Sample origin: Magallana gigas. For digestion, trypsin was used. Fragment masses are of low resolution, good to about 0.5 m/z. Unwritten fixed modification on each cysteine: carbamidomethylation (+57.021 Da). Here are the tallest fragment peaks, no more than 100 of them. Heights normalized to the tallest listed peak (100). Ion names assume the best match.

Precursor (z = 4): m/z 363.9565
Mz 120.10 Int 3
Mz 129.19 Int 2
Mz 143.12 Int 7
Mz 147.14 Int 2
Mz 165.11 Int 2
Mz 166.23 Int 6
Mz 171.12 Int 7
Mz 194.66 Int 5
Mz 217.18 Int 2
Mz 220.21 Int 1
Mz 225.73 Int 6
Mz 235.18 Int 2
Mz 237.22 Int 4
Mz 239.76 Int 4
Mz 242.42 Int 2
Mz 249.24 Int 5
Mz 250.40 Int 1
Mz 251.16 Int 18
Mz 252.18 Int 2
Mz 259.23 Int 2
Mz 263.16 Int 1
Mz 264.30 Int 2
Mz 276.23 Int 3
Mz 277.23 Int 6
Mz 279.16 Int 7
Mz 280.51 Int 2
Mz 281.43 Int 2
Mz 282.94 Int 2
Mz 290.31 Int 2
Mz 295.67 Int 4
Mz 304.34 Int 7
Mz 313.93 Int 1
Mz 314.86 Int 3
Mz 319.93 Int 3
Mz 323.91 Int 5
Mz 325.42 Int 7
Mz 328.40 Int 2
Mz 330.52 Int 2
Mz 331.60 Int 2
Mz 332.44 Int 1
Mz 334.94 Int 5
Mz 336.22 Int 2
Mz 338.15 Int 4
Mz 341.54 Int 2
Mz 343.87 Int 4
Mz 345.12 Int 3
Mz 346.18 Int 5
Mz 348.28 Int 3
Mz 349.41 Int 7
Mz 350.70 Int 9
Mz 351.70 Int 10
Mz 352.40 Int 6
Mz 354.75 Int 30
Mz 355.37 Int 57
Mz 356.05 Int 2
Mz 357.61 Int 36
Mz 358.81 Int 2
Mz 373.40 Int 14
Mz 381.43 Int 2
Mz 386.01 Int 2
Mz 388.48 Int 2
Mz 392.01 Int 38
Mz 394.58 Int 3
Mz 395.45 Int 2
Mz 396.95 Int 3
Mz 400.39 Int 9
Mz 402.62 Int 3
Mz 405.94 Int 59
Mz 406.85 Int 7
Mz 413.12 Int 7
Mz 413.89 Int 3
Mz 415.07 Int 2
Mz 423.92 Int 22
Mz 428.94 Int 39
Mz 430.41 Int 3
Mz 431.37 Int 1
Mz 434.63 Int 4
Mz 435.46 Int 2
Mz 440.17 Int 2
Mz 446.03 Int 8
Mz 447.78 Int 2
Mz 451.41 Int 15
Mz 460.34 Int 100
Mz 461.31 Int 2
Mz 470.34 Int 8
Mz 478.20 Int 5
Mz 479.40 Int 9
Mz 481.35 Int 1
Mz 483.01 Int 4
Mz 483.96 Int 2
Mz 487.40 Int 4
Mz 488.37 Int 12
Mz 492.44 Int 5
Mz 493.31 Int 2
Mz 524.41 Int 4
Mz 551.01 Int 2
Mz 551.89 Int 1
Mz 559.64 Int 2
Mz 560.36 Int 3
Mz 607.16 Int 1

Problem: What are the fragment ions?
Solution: 373.40 is y6++, 423.92 is y7++, 488.37 is y8++, 237.22 is b2, 478.20 is b4, 354.75 is b6++, 479.40 is y8-H2O++

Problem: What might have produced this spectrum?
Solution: VHLQETVEELKK
Estimated confidence: 99%

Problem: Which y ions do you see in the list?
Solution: y6, y7 and y8.

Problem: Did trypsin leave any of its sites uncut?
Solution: n = 1; after K11.

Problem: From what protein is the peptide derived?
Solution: Peripheral plasma membrane protein CASK (A0A8W8IPP4), residues 303 to 314; number of other genes with the same peptide: 2.